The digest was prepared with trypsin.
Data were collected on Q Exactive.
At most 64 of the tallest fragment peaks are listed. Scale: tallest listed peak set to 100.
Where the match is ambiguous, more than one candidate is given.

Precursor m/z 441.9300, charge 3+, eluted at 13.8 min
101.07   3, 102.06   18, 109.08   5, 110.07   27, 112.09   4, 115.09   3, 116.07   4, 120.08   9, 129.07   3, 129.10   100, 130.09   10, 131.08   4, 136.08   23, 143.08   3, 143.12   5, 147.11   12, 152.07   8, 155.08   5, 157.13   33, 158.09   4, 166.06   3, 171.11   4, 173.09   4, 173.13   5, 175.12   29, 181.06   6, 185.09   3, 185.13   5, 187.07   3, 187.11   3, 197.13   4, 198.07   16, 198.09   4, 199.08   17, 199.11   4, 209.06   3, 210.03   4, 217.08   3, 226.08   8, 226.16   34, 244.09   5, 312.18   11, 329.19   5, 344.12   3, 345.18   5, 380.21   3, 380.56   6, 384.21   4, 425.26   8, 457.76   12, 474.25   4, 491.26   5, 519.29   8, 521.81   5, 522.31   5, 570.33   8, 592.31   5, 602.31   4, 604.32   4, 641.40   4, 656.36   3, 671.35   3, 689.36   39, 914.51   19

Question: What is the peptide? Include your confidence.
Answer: ALPKPKPTSASAR (99%)

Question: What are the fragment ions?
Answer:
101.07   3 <none>, 102.06   18 <none>, 109.08   5 <none>, 110.07   27 <none>, 112.09   4 <imm(R-NH3)>, 115.09   3 <none>, 116.07   4 <none>, 120.08   9 <none>, 129.07   3 <none>, 129.10   100 <none>, 130.09   10 <none>, 131.08   4 <none>, 136.08   23 <none>, 143.08   3 <none>, 143.12   5 <none>, 147.11   12 <none>, 152.07   8 <none>, 155.08   5 <none>, 157.13   33 <a2>, 158.09   4 <y1-NH3>, 166.06   3 <none>, 171.11   4 <none>, 173.09   4 <none>, 173.13   5 <none>, 175.12   29 <y1>, 181.06   6 <none>, 185.09   3 <none>, 185.13   5 <b2>, 187.07   3 <none>, 187.11   3 <none>, 197.13   4 <b4-NH3(2+)>, 198.07   16 <none>, 198.09   4 <none>, 199.08   17 <none>, 199.11   4 <none>, 209.06   3 <none>, 210.03   4 <none>, 217.08   3 <none>, 226.08   8 <none>, 226.16   34 <none>, 244.09   5 <none>, 312.18   11 <none>, 329.19   5 <none>, 344.12   3 <none>, 345.18   5 <y7(2+)>, 380.21   3 <none>, 380.56   6 <y11(3+)>, 384.21   4 <none>, 425.26   8 <none>, 457.76   12 <y9(2+)>, 474.25   4 <none>, 491.26   5 <y5>, 519.29   8 <none>, 521.81   5 <y10(2+)>, 522.31   5 <y10(2+) iso1>, 570.33   8 <y11(2+)>, 592.31   5 <y6>, 602.31   4 <none>, 604.32   4 <none>, 641.40   4 <none>, 656.36   3 <none>, 671.35   3 <y7-H2O>, 689.36   39 <y7>, 914.51   19 <y9>